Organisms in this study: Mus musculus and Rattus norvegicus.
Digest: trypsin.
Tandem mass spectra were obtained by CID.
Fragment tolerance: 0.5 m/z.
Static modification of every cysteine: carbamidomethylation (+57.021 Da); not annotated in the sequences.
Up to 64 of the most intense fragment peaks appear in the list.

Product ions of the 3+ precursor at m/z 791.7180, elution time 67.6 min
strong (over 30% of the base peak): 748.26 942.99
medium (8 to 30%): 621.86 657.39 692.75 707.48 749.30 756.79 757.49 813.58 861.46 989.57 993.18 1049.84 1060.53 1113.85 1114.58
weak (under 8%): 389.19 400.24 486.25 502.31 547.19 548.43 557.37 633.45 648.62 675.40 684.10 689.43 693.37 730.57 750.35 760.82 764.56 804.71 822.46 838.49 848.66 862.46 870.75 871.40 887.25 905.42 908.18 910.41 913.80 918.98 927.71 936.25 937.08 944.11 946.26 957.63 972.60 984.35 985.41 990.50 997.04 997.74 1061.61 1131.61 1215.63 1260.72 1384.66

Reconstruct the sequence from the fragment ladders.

The uncharged mass of the precursor at m/z 791.7180 (3+) is 2372.132 Da.

Reading from the C-terminal end, the y series starts at water plus a proton (19.018):
y? 389.19: +370.17 = a gap (residues unknown)
y? 502.31: +113.12 = L/I
y? 633.45: +131.14 = M
y? 748.26: +114.81 = D
y? 861.46: +113.20 = L/I
y? 989.57: +128.11 = K/Q
y? 1060.53: +70.96 = A
y? 1131.61: +71.08 = A
y? 1260.72: +129.11 = E
Delta (MH+ - last y): 1112.42 = a gap (residues unknown)

For the b series, read from the N-terminus and start from a proton (1.007):
b? 400.24: +399.23 = a gap (residues unknown)
b? 547.19: +146.95 = F
b? 675.40: +128.21 = K/Q
b? 822.46: +147.06 = a mass that would fit F, or M(+15.99)
b? 985.41: +162.95 = Y
b? 1384.66: +399.25 = a gap (residues unknown)

Joining the ladders at b 985.41 and y 1260.72: 128.02 = K/Q

These singly charged ions give only part of the sequence: <399.23>F(K/Q)<147.06>Y(K/Q)EAA(K/Q)LDML<370.17>. Leu and Ile weigh the same, so both are written L.

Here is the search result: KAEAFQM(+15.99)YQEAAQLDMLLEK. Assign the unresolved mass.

The gap of 399.23 is KAEA, calculated 399.212.
The gap of 147.06 is M(+15.99), calculated 147.035.
The gap of 370.17 is LEK, calculated 370.222.
Peptide mass: 2372.139 Da (calculated).

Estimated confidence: 99%
Explained peaks: 748.26: y6 | 989.57: y8 | 861.46: y7 | 657.39: b11++ or b6-H2O | 692.75: b12++ | 813.58: b14++ | 993.18: b17++ | 756.79: b13++ | 1060.53: y9 | 1049.84: b18++ | 749.30: y6 isotope | 621.86: b10++ | 1113.85: b19++ or y19-H2O++ | 990.50: y8 isotope | 502.31: y4 | 985.41: b8 | 862.46: y7 isotope | 547.19: b5 | 1131.61: y10 | 389.19: y3 | 822.46: b7 | 633.45: y5 | 1061.61: y9 isotope | 675.40: b6 | 1384.66: b12 | 1260.72: y11 | 400.24: b4